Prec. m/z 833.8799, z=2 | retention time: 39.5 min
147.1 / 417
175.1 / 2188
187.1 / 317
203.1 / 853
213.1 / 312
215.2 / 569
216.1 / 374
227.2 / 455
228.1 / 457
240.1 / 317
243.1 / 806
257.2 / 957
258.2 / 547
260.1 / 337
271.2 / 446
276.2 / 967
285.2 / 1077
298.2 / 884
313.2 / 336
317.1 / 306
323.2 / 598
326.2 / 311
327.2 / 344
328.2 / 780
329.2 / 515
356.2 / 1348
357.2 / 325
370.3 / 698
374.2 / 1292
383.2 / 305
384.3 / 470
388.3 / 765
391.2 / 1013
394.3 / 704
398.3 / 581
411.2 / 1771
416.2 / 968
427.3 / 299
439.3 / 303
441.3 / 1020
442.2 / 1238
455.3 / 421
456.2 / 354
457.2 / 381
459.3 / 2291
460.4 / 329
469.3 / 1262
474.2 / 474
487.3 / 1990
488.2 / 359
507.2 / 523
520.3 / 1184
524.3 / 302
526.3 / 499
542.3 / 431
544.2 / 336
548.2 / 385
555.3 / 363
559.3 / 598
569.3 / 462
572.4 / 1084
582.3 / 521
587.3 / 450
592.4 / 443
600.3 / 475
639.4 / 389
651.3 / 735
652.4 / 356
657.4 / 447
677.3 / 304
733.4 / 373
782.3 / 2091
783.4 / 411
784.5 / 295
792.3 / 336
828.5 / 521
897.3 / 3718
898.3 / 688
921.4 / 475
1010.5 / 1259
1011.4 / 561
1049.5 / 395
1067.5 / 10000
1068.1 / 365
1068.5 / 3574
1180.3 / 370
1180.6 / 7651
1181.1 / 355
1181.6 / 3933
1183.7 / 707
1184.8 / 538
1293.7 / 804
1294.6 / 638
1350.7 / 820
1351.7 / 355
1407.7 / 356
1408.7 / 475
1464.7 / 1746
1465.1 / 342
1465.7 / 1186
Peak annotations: {"y1 +K": 147.1, "y2 +E": 276.2, "y3 +D": 391.2, "y4 +E": 520.3, "y5 +M": 651.3, "y6 +M": 782.3, "y7 +D": 897.3, "y8 +I": 1010.5, "y9 +G": 1067.5, "y10 +L": 1180.6, "y11 +I": 1293.7, "y12 +G": 1350.7, "y13 +G": 1407.7, "y14 +G": 1464.7, "b2 +AM": 203.1, "b3 +G": 260.1, "b4 +G": 317.1, "b5 +G": 374.2, "b6 +I": 487.3, "b7 +L": 600.3, "b8 +G": 657.4, "y9-H2O": 1049.5, "b3-NH3": 243.1, "b5-H2O": 356.2, "b6-H2O": 469.3, "b7-H2O": 582.3, "b8-H2O": 639.4, "a2": 175.1, "a6": 459.3, "a7": 572.4, "b5-H2O M+1": 357.2, "b6 M+1": 488.2, "y5 M+1": 652.4, "y6 M+1": 783.4, "y7 M+1": 898.3, "y8 M+1": 1011.4, "y11 M+1": 1294.6, "y12 M+1": 1351.7}
Possible sequences:
1) AMGGGILGIDMMEDEK, probability 99%
PTMs: none | Molecular formula: C68H115N17O25S3 | Mass error: +2.4 ppm | Intensity explained: 57% | Bond coverage: 14 of 15 | Protein: Lysine biosynthesis enzyme LysX (Nmar_1288, A9A1K5) | Protein positions: 231-246 | Neutral mass: 1665.745 Da | Stretches of unproven order: A1-M2

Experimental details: In terms of species, the sample is from Nitrosopumilus maritimus SCM1. Sample conditions: strain: SCM1; material: whole cells; medium: trace metal clean medium with 1 mM ammonia. Proteins were proteolysed with trypsin. Acquisition instrument: Orbitrap Fusion. Fragments were measured at unit resolution, so match them within 0.5 m/z.